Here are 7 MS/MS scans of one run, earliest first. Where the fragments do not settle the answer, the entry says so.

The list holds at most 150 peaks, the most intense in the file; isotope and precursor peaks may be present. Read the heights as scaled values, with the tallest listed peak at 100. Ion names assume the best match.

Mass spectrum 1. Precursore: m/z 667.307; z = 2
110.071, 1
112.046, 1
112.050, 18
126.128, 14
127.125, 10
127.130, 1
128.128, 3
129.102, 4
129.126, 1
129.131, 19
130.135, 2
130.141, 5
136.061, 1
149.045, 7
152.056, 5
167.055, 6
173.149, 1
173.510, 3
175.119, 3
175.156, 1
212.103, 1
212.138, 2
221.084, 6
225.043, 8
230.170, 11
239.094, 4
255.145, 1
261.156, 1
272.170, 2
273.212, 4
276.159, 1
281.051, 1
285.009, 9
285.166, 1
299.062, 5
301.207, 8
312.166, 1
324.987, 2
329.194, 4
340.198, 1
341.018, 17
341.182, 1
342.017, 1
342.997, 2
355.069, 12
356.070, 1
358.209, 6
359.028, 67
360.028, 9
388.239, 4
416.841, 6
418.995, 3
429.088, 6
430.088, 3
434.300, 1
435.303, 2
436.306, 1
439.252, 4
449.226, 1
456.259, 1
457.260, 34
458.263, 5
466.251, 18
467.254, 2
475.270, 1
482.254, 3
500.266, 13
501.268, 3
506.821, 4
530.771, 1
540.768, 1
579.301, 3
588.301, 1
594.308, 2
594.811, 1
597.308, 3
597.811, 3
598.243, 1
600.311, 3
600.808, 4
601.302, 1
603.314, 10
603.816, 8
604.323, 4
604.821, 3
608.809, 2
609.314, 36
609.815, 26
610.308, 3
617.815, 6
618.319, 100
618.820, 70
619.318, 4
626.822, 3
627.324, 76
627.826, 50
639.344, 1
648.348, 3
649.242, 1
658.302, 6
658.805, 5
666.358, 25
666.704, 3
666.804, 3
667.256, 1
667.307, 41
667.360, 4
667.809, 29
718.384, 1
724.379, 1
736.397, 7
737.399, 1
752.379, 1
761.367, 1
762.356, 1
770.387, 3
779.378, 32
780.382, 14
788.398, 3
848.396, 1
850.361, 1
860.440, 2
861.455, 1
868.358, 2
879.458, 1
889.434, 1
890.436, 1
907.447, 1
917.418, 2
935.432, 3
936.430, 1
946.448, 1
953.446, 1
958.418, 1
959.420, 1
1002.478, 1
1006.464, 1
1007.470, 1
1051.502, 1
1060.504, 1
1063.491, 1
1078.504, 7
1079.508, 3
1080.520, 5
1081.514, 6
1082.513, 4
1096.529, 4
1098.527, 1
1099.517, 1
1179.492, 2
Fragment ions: y1+ +R = 175.119 | y2+ +P = 272.170 | y3+ +G = 329.194 | y4+ +H = 466.251 | y7+ +PSE = 779.378 | b1+ +(tmt)-A = 301.207 | b2+ +S = 388.239 | b6+ = 868.358 | y2-NH3+ = 255.145 | y3-NH3+ = 312.166 | y4-NH3+ = 449.226 | y7-H2O+ = 761.367 | y7-NH3+ = 762.356 | y8-H3PO4+ = 848.396 | y9-H3PO4+ = 935.432 | b3-H3PO4+ = 457.260 | b6-H3PO4+ = 770.387 | b6-H2O+ = 850.361 | b7-H3PO4+ = 907.447 | a1+ = 273.212 | parent-H3PO4++ = 618.319 | parent-H2O++ = 658.302 | parent++ = 667.307 | imm H = 110.071 | cleaved tag = 230.170 | tag reporter = 126.128 | tag reporter = 127.125 | tag reporter = 127.130 | tag reporter = 128.128 | tag reporter = 129.126 | tag reporter = 129.131 | tag reporter = 130.135 | tag reporter = 130.141 | b3-H3PO4+ isotope = 458.263 | y4+ isotope = 467.254 | parent-H3PO4++ isotope = 618.820 | parent-H3PO4++ 2nd isotope = 619.318 | parent-H2O++ isotope = 658.805 | parent++ isotope = 667.809 | y7+ isotope = 780.382 | y9-H3PO4+ isotope = 936.430
Proposed sequence: (tmt)-ASS(ph)PSEHGPR
Estimated confidence: very strong, 98%
Not ruled out: n/a
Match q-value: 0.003
Neutral mass: 1332.599 Da
Order not shown by the fragments: P4-E6

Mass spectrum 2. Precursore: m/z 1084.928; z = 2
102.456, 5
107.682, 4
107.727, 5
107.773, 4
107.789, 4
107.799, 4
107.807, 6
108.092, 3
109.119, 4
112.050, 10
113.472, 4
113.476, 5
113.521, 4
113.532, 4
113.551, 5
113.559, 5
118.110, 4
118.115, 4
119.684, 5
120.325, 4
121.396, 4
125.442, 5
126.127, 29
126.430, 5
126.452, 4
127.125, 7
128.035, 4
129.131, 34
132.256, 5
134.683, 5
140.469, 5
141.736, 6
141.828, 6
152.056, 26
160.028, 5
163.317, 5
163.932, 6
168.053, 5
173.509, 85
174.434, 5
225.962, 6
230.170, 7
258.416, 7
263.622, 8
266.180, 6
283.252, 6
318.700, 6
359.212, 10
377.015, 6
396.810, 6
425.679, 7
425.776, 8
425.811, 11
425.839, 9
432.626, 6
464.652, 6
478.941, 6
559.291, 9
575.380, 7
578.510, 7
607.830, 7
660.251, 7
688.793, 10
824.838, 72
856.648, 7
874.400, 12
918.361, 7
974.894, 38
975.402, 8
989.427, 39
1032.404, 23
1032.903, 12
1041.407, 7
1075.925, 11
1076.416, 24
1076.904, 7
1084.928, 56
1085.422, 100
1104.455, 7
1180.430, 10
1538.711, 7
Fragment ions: y11+ = 1180.430 | b1+ +(tmt)-E = 359.212 | b3+ +AE = 559.291 | b6+ +EGE = 874.400 | b7+ +D = 989.427 | b8+ +D = 1104.455 | b16++ = 974.894 | b17++ +D = 1032.404 | parent-H2O++ = 1075.925 | parent-NH3++ = 1076.416 | parent++ = 1084.928 | cleaved tag = 230.170 | tag reporter = 126.127 | tag reporter = 127.125 | tag reporter = 129.131 | b16++ isotope = 975.402 | b17++ isotope = 1032.903 | parent++ isotope = 1085.422
Proposed sequence: (tmt)-EAEEGEDDRDSANGEDDS
Estimated confidence: strong, 90%
Not ruled out: n/a
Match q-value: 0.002
Neutral mass: 2167.841 Da
Order not shown by the fragments: A2-E3, E4-E6, R9-D16

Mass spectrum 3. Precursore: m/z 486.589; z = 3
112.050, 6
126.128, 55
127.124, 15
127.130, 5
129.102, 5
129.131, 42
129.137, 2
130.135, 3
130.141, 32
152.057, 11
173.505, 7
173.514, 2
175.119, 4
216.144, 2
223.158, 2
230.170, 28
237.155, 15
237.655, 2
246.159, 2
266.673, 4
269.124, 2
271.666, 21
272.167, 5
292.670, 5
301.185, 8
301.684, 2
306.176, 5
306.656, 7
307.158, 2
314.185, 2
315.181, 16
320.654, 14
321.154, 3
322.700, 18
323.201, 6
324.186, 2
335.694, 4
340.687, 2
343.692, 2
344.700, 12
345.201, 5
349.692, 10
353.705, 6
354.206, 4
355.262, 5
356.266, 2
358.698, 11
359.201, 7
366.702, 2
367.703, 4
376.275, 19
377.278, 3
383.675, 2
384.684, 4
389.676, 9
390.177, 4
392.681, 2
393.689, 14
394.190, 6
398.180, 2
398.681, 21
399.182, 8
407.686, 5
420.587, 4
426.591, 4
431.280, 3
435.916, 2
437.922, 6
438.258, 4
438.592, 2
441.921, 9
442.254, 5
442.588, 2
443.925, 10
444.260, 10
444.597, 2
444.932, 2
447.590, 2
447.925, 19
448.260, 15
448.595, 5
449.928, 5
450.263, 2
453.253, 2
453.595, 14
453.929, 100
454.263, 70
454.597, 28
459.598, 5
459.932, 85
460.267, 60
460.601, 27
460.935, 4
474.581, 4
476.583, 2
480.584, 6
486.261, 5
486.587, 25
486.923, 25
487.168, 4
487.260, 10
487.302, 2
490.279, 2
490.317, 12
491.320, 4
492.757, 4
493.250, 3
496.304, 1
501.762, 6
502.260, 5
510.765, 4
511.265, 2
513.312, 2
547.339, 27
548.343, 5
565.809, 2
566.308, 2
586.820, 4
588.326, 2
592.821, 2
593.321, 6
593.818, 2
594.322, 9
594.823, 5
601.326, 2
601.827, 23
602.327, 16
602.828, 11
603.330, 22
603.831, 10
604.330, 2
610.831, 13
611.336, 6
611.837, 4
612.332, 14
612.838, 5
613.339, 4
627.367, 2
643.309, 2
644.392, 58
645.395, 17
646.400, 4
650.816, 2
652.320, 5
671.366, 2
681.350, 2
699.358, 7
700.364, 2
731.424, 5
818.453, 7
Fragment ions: y1+ +K(tmt) = 376.275 | y2+ +N = 490.317 | y3+ +G = 547.339 | y4+ +P = 644.392 | y4++ = 322.700 | y5+ +S = 731.424 | y6+ +S = 818.453 | b2++ +(tmt)-SR = 237.155 | b3++ +S(ph) = 320.654 | b5++ +SS = 407.686 | y4-NH3+ = 627.367 | y4-NH3++ = 314.185 | b3-H3PO4++ = 271.666 | b4-H3PO4++ = 315.181 | b5-H3PO4++ = 358.698 | b5-H2O++ = 398.681 | b8-H3PO4++ = 492.757 | parent-H3PO4+++ = 453.929 | parent-H2O+++ = 480.584 | parent+++ = 486.587 | PGN internal = 269.124 | cleaved tag = 230.170 | tag reporter = 126.128 | tag reporter = 127.124 | tag reporter = 127.130 | tag reporter = 129.131 | tag reporter = 129.137 | tag reporter = 130.135 | tag reporter = 130.141 | b2++ isotope = 237.655 | b3-H3PO4++ isotope = 272.167 | b3++ isotope = 321.154 | y4++ isotope = 323.201 | b5-H3PO4++ isotope = 359.201 | y1+ isotope = 377.278 | b5-H2O++ isotope = 399.182 | parent-H3PO4+++ isotope = 454.263 | parent-H3PO4+++ 2nd isotope = 454.597 | parent+++ isotope = 486.923 | parent+++ 2nd isotope = 487.260 | y2+ isotope = 491.320 | y3+ isotope = 548.343 | y4+ isotope = 645.395 | y4+ 2nd isotope = 646.400
Proposed sequence: (tmt)-SRS(ph)SSPGNK(tmt)
Estimated confidence: moderate, 80%
Not ruled out: (tmt)-S(ph)RSSSPGNK(tmt) (very weak, 15%)
Positional isomers that this scan does not fully resolve.
Neutral mass: 1456.745 Da

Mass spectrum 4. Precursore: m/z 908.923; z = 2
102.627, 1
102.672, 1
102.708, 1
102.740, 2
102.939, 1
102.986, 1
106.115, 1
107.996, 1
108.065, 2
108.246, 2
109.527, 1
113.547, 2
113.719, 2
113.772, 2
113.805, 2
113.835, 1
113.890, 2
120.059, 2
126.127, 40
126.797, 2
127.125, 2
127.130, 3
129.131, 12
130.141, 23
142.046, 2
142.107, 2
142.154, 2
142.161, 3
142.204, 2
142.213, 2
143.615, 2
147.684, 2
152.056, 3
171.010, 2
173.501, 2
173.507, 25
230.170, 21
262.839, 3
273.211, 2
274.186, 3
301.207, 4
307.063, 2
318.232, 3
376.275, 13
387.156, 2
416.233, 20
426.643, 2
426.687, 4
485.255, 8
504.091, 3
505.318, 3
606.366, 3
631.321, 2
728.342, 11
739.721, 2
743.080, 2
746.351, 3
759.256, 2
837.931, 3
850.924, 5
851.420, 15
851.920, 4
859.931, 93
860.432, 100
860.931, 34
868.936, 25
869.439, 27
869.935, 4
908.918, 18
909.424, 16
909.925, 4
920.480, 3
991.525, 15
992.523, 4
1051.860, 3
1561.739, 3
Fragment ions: y1+ +K(tmt) = 376.275 | y2+ +E = 505.318 | y3+ +T = 606.366 | y6+ +GQE = 920.480 | y7+ +A = 991.525 | b1+ +(tmt)-A = 301.207 | b2+ +D = 416.233 | b3-H3PO4+ = 485.255 | b5-H3PO4+ = 728.342 | a1+ = 273.211 | parent-H3PO4++ = 859.931 | parent++ = 908.918 | cleaved tag = 230.170 | tag reporter = 126.127 | tag reporter = 127.125 | tag reporter = 127.130 | tag reporter = 129.131 | tag reporter = 130.141 | parent-H3PO4++ isotope = 860.432 | parent-H3PO4++ 2nd isotope = 860.931 | parent++ isotope = 909.424 | parent++ 2nd isotope = 909.925 | y7+ isotope = 992.523
Proposed sequence: (tmt)-ADS(ph)QDAGQETEK(tmt)
Estimated confidence: very strong, 99%
Not ruled out: n/a
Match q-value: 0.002
Neutral mass: 1815.831 Da
Order not shown by the fragments: S3-D5, G7-E9

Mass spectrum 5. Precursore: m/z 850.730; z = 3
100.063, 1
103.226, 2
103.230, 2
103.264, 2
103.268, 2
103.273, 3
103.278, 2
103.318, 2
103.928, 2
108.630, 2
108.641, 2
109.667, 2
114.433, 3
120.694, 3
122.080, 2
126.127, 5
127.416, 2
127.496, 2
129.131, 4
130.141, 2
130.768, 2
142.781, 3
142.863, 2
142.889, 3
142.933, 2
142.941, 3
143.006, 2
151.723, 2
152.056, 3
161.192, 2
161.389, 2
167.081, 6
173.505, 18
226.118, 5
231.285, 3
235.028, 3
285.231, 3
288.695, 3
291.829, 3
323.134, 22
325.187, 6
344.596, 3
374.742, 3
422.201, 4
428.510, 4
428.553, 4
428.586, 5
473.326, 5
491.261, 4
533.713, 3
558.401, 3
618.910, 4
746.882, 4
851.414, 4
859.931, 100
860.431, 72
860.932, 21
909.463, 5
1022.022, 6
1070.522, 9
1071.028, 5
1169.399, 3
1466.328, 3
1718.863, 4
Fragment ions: y2+ +PK(tmt) = 473.326 | y11++ = 746.882 | y13+ +PE = 1718.863 | y13++ = 859.931 | y14++ +V = 909.463 | y16++ +PQ = 1022.022 | b3-H3PO4+ = 323.134 | PQ internal = 226.118 | PQV internal = 325.187 | tag reporter = 126.127 | tag reporter = 129.131 | tag reporter = 130.141 | y13++ isotope = 860.431 | y13++ 2nd isotope = 860.932
Proposed sequence: (ac)-S(ph)NPSPQVPEEEASTSVC(cam)RPK(tmt)
Estimated confidence: moderate, 70%
Not ruled out: (ac)-SNPS(ph)PQVPEEEASTSVC(cam)RPK(tmt) (very weak, 20%)
Positional isomers that this scan does not fully resolve.
Neutral mass: 2549.168 Da

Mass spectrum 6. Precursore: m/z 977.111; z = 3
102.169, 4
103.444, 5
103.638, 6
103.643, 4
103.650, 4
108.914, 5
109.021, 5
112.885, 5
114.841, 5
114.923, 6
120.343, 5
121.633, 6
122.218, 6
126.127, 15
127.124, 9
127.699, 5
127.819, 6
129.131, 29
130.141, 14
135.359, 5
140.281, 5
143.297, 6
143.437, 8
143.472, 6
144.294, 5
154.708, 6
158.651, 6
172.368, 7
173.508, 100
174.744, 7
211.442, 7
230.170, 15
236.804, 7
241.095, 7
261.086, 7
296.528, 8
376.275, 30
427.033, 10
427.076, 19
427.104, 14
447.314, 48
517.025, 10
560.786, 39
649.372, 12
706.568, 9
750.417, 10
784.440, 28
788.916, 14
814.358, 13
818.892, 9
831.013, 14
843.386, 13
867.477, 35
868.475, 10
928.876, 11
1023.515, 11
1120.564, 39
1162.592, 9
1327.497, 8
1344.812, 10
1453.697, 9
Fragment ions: y1+ +K(tmt) = 376.275 | y2+ +A = 447.314 | y4+ +SD = 649.372 | y5+ +T = 750.417 | y8+ +GSE = 1023.515 | y9+ +P = 1120.564 | y9++ = 560.786 | b5+ = 784.440 | b6-H3PO4+ = 867.477 | b12-H3PO4+ = 1453.697 | cleaved tag = 230.170 | tag reporter = 126.127 | tag reporter = 127.124 | tag reporter = 129.131 | tag reporter = 130.141 | b6-H3PO4+ isotope = 868.475
Proposed sequence: (tmt)-ESPLQT(ph)PTEDGSEEPGSETSDAK(tmt)
Estimated confidence: moderate, 80%
Not ruled out: something else (very weak, 20%)
Neutral mass: 2928.311 Da

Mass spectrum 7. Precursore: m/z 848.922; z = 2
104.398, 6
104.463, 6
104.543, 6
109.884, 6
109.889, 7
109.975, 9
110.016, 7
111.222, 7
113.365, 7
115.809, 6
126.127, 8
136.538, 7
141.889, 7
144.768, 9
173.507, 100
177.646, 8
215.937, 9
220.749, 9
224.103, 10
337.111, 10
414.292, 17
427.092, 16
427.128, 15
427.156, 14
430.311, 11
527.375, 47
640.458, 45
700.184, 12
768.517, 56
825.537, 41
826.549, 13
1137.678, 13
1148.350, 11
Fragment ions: b2+ +(tmt)-AL = 414.292 | b3+ +L = 527.375 | b4+ +L = 640.458 | b5+ +Q = 768.517 | b6+ +G = 825.537 | b9+ +PSQ = 1137.678 | tag reporter = 126.127
Proposed sequence: (tmt)-ALLLQGPSQSS(ph)SEA
Estimated confidence: weak, 45%
Not ruled out: (tmt)-ALLLQGPSQSSS(ph)EA (very weak, 30%); (tmt)-ALLLQGPSQS(ph)SSEA (very weak, 15%)
Positional isomers that this scan does not fully resolve.
Neutral mass: 1695.829 Da

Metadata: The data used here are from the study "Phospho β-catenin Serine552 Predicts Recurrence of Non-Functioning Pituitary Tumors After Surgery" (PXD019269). The material is from Homo sapiens. Digestion protease: trypsin. Spectra were recorded on LTQ Orbitrap using HCD fragmentation.